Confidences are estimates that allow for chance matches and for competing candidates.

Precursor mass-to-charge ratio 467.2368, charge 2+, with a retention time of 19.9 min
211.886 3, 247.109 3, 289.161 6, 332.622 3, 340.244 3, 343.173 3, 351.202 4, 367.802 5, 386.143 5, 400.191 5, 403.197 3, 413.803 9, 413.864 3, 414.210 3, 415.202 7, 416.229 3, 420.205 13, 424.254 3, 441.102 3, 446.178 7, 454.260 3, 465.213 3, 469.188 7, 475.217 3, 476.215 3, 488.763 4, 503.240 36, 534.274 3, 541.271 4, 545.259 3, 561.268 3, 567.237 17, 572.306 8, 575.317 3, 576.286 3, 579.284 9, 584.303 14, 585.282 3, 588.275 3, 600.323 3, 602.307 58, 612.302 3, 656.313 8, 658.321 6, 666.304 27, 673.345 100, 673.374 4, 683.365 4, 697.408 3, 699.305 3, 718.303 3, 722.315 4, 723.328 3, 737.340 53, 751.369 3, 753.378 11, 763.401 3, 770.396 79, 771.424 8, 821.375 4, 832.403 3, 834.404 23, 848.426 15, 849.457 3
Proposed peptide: VPAVM(+15.99)MNR (95%)
Calculated mass: 932.4572 Da
Error: +2.0 ppm
Explained intensity: 64%
Residues whose order the peaks leave open: N7-R8
Labelled peaks:
211.886 3 [unassigned], 247.109 3 [unassigned], 289.161 6 [y2], 332.622 3 [unassigned], 340.244 3 [unassigned], 343.173 3 [unassigned], 351.202 4 [unassigned], 367.802 5 [unassigned], 386.143 5 [unassigned], 400.191 5 [unassigned], 403.197 3 [unassigned], 413.803 9 [unassigned], 413.864 3 [unassigned], 414.210 3 [unassigned], 415.202 7 [PAVM(+15.99) internal], 416.229 3 [unassigned], 420.205 13 [y3], 424.254 3 [unassigned], 441.102 3 [unassigned], 446.178 7 [unassigned], 454.260 3 [unassigned], 465.213 3 [unassigned], 469.188 7 [unassigned], 475.217 3 [unassigned], 476.215 3 [unassigned], 488.763 4 [unassigned], 503.240 36 [y4-CH4SO], 534.274 3 [unassigned], 541.271 4 [unassigned], 545.259 3 [unassigned], 561.268 3 [unassigned], 567.237 17 [y4], 572.306 8 [unassigned], 575.317 3 [unassigned], 576.286 3 [unassigned], 579.284 9 [unassigned], 584.303 14 [unassigned], 585.282 3 [unassigned], 588.275 3 [unassigned], 600.323 3 [unassigned], 602.307 58 [y5-CH4SO], 612.302 3 [unassigned], 656.313 8 [unassigned], 658.321 6 [unassigned], 666.304 27 [y5], 673.345 100 [y6-CH4SO], 673.374 4 [unassigned], 683.365 4 [unassigned], 697.408 3 [unassigned], 699.305 3 [unassigned], 718.303 3 [unassigned], 722.315 4 [unassigned], 723.328 3 [unassigned], 737.340 53 [y6], 751.369 3 [unassigned], 753.378 11 [unassigned], 763.401 3 [unassigned], 770.396 79 [y7-CH4SO], 771.424 8 [unassigned], 821.375 4 [unassigned], 832.403 3 [unassigned], 834.404 23 [y7], 848.426 15 [unassigned], 849.457 3 [unassigned]

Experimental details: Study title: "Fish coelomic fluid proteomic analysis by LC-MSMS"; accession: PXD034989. The peptides come from proteins digested with trypsin. Spectrometer: timsTOF Pro.